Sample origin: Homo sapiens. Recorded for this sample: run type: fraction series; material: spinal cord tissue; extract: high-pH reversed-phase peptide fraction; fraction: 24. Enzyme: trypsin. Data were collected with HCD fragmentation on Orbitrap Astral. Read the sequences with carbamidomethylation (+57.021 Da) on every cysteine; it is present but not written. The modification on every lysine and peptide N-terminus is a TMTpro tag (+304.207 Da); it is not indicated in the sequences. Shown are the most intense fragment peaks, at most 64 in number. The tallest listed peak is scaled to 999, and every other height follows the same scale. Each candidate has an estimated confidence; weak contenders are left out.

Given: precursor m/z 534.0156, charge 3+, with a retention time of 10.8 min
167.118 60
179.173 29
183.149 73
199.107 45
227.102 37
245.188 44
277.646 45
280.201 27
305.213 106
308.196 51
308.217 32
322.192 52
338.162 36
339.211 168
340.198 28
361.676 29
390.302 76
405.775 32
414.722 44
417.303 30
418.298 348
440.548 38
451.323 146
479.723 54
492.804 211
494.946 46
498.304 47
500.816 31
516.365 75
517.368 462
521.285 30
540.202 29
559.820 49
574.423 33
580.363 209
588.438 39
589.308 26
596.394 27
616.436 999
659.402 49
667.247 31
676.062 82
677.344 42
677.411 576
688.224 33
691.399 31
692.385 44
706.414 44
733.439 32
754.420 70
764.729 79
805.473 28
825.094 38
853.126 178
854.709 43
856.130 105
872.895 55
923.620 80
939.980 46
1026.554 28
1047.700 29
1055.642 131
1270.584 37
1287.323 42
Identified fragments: 451.32 is y1, 580.36 is y2, 677.41 is y3, 339.21 is y3^2, 492.80 is y6^2, 418.30 is b1, 517.37 is b2, 616.44 is b3, 923.62 is b6, 659.40 is y3-H2O, 390.30 is a1, 588.44 is a3, 199.11 is int. PE-CO, 227.10 is int. PE, 308.20 is int. PPL, 305.21 is intact tag
Matches:
1. IVVPPLPEK (99%)
Modified residues: only the fixed ones
Calculated mass: 1599.0257 Da
Precursor mass error: -0.4 ppm
Explained intensity: 61%
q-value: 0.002
Protein match: Sorting nexin-4 (SNX4, O95219)
Precursor neutral mass: 1599.025 Da
Peptide ends: one end was not made by the enzyme
Residues the ladder does not order: P4-L6